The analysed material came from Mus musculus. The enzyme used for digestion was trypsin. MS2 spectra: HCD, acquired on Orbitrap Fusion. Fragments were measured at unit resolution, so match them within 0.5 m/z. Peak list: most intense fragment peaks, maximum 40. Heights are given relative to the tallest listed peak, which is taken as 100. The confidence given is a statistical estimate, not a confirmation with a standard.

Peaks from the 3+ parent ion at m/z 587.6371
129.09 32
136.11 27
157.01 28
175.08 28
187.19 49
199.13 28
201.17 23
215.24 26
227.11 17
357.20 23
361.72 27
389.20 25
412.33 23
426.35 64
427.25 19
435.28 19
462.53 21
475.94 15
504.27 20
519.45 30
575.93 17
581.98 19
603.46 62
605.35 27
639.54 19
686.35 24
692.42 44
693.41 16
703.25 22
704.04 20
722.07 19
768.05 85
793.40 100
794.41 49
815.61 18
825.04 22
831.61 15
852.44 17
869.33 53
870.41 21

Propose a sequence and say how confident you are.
{"QLRMPNEVTSTDTIR": 0.99}

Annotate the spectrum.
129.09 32 ?
136.11 27 ?
157.01 28 y1-H2O+
175.08 28 y1+
187.19 49 ?
199.13 28 ?
201.17 23 ?
215.24 26 ?
227.11 17 ?
357.20 23 ?
361.72 27 ?
389.20 25 y3+
412.33 23 ?
426.35 64 b7-H2O++
427.25 19 ?
435.28 19 b7++
462.53 21 ?
475.94 15 b8-H2O++
504.27 20 y4+
519.45 30 ?
575.93 17 ?
581.98 19 prec-H2O+++
603.46 62 ?
605.35 27 y5+
639.54 19 ?
686.35 24 ?
692.42 44 y6+
693.41 16 y6+ M+1
703.25 22 ?
704.04 20 ?
722.07 19 ?
768.05 85 ?
793.40 100 y7+
794.41 49 y7+ M+1
815.61 18 ?
825.04 22 ?
831.61 15 ?
852.44 17 ?
869.33 53 b7+
870.41 21 b7+ M+1

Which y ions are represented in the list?
y1, y3, y4, y5, y6 and y7.

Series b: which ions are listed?
b7.